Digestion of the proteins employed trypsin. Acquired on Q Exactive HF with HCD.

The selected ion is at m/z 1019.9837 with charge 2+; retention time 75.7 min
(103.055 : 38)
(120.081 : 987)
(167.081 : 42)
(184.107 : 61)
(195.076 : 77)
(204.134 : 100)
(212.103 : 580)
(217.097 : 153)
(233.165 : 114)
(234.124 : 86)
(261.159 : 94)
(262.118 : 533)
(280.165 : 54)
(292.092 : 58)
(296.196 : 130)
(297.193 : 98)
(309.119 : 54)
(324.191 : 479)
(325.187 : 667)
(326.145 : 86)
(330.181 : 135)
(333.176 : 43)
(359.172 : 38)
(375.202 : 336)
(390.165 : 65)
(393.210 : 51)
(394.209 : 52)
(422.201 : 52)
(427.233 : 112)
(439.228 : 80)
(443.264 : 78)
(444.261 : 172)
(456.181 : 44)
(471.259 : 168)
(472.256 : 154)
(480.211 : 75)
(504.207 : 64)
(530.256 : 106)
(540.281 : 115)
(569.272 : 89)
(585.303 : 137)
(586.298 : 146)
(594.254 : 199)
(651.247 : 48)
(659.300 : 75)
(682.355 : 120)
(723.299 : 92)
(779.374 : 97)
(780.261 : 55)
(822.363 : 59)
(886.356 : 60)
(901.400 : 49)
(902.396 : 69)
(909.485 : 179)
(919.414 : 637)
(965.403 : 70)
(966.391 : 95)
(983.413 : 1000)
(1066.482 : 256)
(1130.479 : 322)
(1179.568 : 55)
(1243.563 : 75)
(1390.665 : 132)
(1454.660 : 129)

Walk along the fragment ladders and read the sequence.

At charge 2+, a precursor m/z of 1019.9837 gives a neutral mass of 2037.953 Da.

y series, C-terminal residue first, counted from water plus a proton (19.018):
y2 204.134: +185.116 = a gap that could be G + K
y3 333.176: +129.042 = E
y4 480.211: +147.035 = M(+15.99)
y5 594.254: +114.043 = N
y6 723.299: +129.045 = E
y7 886.356: +163.057 = Y
y8 983.413: +97.057 = P
y9 1130.479: +147.066 = F
y10 1243.563: +113.084 = L/I
y12 1454.660: +211.097 = a gap that could be N + P
Difference between MH+ and the last y ion: 584.30 = a stretch that the mass alone does not identify

From a start of one proton (1.007), the b ions read from the N-terminal end:
b? 324.191: +323.184 = a stretch that the mass alone does not identify
b? 471.259: +147.068 = F
b? 585.303: +114.044 = N
b? 682.355: +97.052 = P
b? 909.485: +227.130 = a gap that could be A + R, or L/I + N, or Q + V

Across the two ladders, b 682.355 to the complement of y 1243.563: 114.05 = N

These steps get as far as [323.184]FNPNLFPYENM[Oxidation]E[185.116], leaving the gaps open. L stands for leucine or isoleucine, which have the same mass.

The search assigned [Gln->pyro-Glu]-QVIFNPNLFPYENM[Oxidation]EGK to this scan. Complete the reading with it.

323.184: [Gln->pyro-Glu]-QVI, 323.185 by calculation
185.116: GK, 185.116 by calculation
Whole peptide: calculated 2037.951 Da, measured 2037.953.

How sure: confident, 99%
Peak annotations: {"immonium F": 120.08, "int. NP-CO": 184.11, "y2": 204.13, "int. NP": 212.10, "int. IF-CO": 233.17, "int. FN-CO": 234.12, "int. IF": 261.16, "int. FN": 262.12, "a3": 296.20, "b3": 324.19, "int. PNL": 325.19, "int. NPN": 326.15, "y3": 333.18, "int. FNP": 359.17, "int. IFN": 375.20, "int. PYE": 390.17, "int. NPNL": 439.23, "a4": 443.26, "b4": 471.26, "int. IFNP": 472.26, "y4": 480.21, "int. PYEN": 504.21, "y5-CH4SO": 530.26, "b5": 585.30, "y5": 594.25, "int. PYENM[Oxidation]": 651.25, "y6-CH4SO": 659.30, "b6": 682.36, "y6": 723.30, "b7-NH3": 779.37, "y7-CH4SO": 822.36, "y7": 886.36, "b8": 909.49, "y8-CH4SO": 919.41, "y8-H2O": 965.40, "y8-NH3": 966.39, "y8": 983.41, "y9-CH4SO": 1066.48, "y9": 1130.48, "y10-CH4SO": 1179.57, "y10": 1243.56, "y12-CH4SO": 1390.67, "y12": 1454.66}